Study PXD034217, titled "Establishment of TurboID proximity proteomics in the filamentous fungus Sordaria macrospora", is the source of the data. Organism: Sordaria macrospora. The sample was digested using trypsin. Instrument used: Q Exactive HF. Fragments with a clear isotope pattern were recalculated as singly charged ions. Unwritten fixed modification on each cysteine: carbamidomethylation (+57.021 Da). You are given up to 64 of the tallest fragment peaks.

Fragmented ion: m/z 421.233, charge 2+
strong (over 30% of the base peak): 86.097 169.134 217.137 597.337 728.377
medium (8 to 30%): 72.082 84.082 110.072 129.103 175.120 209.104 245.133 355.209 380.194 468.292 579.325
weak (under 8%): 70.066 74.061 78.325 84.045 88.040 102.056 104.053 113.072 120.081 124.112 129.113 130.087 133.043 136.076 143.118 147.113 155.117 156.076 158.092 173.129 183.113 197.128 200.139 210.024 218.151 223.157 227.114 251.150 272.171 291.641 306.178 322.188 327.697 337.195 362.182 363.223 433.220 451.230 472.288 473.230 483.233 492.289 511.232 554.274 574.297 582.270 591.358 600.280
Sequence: LMELHAK
Assignment confidence: 0.99
Alternatives: n/a
Cleavages seen: 6 of 6 | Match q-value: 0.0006 | Protein's organism: Sordaria macrospora | Observed mass: 840.451 Da | Stretches of unproven order: none
Ions assigned: {"86.097": "imm(L/I)", "217.137": "a2", "597.337": "y5", "728.377": "y6", "355.209": "y3", "380.194": "internal-ELH", "110.072": "imm(H)", "129.103": "y1-H2O", "209.104": "internal-HA", "579.325": "y5-H2O", "468.292": "y4", "84.082": "imm(K-NH3)", "245.133": "b2", "218.151": "y2", "362.182": "internal-ELH-H2O", "104.053": "imm(M)", "451.230": "internal-ELHA", "511.232": "internal-MELH", "251.150": "internal-LH", "322.188": "internal-LHA", "102.056": "imm(E)", "147.113": "y1", "130.087": "y1-NH3", "84.045": "imm(E-H2O)", "223.157": "internal-LH-CO", "200.139": "y2-H2O"}